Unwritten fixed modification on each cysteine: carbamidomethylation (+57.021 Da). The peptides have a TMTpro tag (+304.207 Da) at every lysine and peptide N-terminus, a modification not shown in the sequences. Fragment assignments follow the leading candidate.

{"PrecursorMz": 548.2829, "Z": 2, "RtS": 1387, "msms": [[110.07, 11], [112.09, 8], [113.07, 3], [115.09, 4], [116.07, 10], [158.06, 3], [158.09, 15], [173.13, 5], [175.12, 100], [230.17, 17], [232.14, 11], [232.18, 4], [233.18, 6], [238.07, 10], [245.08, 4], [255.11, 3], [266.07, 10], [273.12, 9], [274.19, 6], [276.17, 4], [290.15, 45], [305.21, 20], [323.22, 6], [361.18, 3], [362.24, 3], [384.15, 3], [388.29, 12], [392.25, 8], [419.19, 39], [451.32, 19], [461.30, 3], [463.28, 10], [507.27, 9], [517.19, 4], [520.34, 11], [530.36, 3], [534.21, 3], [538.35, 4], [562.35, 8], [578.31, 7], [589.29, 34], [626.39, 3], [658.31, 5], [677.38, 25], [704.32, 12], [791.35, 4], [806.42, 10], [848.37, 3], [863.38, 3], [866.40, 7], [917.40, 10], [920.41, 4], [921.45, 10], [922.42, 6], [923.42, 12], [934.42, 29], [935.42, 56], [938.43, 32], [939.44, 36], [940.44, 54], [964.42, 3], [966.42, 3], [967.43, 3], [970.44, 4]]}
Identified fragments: 175.12 [y1], 290.15 [y2], 419.19 [y3], 677.38 [b4], 305.21 [intact tag], 158.09 [y1-NH3], 704.32 [y6], 463.28 [b2], 806.42 [b5], 921.45 [b6], 273.12 [y2-NH3], 562.35 [b3], 392.25 [b1], 112.09 [immonium R-NH3], 517.19 [y4-NH3], 534.21 [y4]
Peptide call: SAVDEDR (99%)
Mods: only the fixed ones | Calculated monoisotopic mass: 1094.5529 Da | Mass error: -1.5 ppm | Intensity explained: 39% | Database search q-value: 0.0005 | Precursor neutral mass: 1094.551 Da

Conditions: The sample analysed here came from Homo sapiens. The sample was digested using trypsin. Peptides were fragmented with HCD and the spectra were recorded on Orbitrap Exploris 480.